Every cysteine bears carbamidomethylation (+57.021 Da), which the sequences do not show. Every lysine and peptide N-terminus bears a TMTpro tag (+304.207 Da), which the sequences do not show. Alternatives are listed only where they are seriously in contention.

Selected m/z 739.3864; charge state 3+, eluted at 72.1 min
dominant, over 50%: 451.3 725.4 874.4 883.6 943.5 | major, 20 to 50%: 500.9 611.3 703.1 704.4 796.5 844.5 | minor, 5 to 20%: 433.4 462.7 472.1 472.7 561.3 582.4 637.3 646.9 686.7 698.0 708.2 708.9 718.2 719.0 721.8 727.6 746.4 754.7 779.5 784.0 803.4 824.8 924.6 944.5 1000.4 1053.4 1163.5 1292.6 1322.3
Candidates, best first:
1) QAGPWVGYEQANCK 99%
Mass error: +1.5 ppm | Share of listed intensity explained: 76% | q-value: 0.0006 | Taxon: Mus musculus | Neutral mass: 2215.137 Da | Peptide ends: one end was not made by the enzyme | Residues the ladder does not order: Q1-G3, P4-W5
Fragment ions:
| m/z | ion |
|---|---|
| 883.6 | b13^2+ |
| 874.4 | b13-H2O^2+ |
| 451.3 | y1 |
| 943.5 | b6 |
| 725.4 | y3 |
| 796.5 | y4 |
| 844.5 | b5 |
| 611.3 | y2 |
| 500.9 | b7^2+ |
| 686.7 | y9^2+ |
| 746.4 | b11^2+ |
| 637.3 | y8^2+ |
| 1000.4 | b7 |
| 803.4 | b12^2+ |
| 924.6 | y5 |
| 1163.5 | b8 |
| 582.4 | b8^2+ |
| 646.9 | b9^2+ |
| 1292.6 | b9 |
| 944.5 | b6 iso1 |
| 561.3 | b3 |
| 1053.4 | y6 |
| 462.7 | y5^2+ |

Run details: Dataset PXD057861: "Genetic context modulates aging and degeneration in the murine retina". The sample comes from Mus musculus. The sample: material: retina; mixed conditions: nine mouse strains at 4, 12 and 18 months, both sexes, plus pooled carrier channel. The enzyme used for digestion was trypsin. Instrument used: Orbitrap Eclipse. Fragmentation used: CID. The fragment scans are low resolution (about ±0.5 m/z).